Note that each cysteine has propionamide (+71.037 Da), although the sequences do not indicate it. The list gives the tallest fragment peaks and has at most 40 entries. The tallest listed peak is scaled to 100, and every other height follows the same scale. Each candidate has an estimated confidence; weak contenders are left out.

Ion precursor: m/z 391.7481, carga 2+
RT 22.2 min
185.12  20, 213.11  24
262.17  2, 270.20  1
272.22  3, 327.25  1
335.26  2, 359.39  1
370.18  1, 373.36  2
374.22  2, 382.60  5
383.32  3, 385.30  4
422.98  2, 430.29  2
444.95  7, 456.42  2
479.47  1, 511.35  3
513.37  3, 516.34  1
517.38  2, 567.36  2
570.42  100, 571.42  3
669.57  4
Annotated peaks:
- 272.22: y2
- 385.30: y3
- 456.42: y4
- 513.37: y5
- 570.42: y6
- 669.57: y7
- 213.11: b2
- 327.25: b4
- 511.35: b6
- 185.12: a2
- 571.42: y6 isotope
Likeliest peptide: IVGGAIPR - 99%
Molecular formula: C35H63N11O9 | Theoretical neutral mass: 781.4810 Da | Precursor mass error: +0.8 ppm | Share of listed intensity explained: 82% | Residues the ladder does not order: P7-R8

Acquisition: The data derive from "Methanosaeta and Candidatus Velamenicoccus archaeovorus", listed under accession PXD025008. Sample conditions: run type: fraction series; organism: Methanosaeta and Candidatus Velamenicoccus archaeovorus (enrichment culture); material: cells; medium: methanogenic medium with limonene as carbon source; extract: 10 000 S pellet (10kS cells); fraction: gel slice 04. Peptides were generated by digestion with trypsin. The peptide ions were fragmented by CID; the mass spectrometer was LTQ Orbitrap Velos. Expect fragment mass errors of up to 0.5 m/z.